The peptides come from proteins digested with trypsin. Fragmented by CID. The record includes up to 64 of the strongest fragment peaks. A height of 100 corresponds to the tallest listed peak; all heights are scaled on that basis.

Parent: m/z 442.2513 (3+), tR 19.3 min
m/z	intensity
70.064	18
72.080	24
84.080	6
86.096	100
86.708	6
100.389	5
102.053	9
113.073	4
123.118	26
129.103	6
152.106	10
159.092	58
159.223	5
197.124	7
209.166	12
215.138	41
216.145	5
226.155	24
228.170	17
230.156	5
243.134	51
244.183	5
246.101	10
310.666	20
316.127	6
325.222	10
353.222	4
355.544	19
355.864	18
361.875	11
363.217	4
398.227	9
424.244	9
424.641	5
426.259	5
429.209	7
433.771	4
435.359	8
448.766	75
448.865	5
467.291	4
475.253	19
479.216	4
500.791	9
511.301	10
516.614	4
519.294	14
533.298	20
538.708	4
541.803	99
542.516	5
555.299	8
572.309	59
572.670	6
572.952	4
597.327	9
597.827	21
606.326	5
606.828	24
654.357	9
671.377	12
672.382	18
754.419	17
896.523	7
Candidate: LEWPKVPSNVR (0.99)
Modified residues: none | Calculated mass: 1323.7299 Da | Precursor error: +1.6 ppm | Matched intensity: 65% | Cleavages seen: 6 of 10 | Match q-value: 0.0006
Fragment annotation: imm(P) 70.064, imm(V) 72.080, imm(K-17) 84.080, imm(L/I) 86.096, imm(E) 102.053, imm(W) 159.092, a2 215.138, internal-PK 226.155, internal-KV 228.170, b2 243.134, internal-EW 316.127, internal-PKV 325.222, b3 429.209, y8^2+ 448.766, y4 475.253, internal-WPKV 511.301, y9-17^2+ 533.298, y9^2+ 541.803, y5 572.309, y10-18^2+ 597.327, y10^2+ 606.326, b5 654.357, y6 671.377, y8 896.523